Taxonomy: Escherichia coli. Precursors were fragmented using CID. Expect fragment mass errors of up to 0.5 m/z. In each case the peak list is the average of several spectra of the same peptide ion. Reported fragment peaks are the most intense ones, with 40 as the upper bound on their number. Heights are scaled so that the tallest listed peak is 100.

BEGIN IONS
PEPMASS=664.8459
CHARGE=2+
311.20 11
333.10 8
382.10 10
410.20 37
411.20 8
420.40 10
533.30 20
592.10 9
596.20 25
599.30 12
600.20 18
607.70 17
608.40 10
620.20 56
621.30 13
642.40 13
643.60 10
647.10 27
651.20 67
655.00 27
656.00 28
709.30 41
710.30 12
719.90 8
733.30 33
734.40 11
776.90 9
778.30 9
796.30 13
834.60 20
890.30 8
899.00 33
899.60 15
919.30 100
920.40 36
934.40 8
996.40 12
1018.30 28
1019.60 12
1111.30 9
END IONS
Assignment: GGPVVWLSEADAK, probability 99%
PTMs: none
Share of listed intensity explained: 63%
Source protein: Respiratory nitrate reductase 1 alpha chain (narG, P09152)
Position in protein: 1114-1126
Taxon: Escherichia coli
Residues the ladder does not order: P3-V4, E9-A10, A12-K13
Identified fragments:
- 311.20: b4
- 333.10: y3
- 382.10: a5
- 410.20: b5
- 411.20: b5 M+1
- 533.30: y5
- 596.20: b6
- 607.70: y11^2
- 620.20: y6
- 621.30: y6 M+1
- 656.00: precursor-H2O^2
- 709.30: b7
- 710.30: b7 M+1
- 733.30: y7
- 734.40: y7 M+1
- 778.30: b8-H2O
- 796.30: b8
- 919.30: y8
- 920.40: y8 M+1
- 996.40: b10
- 1018.30: y9
- 1111.30: b11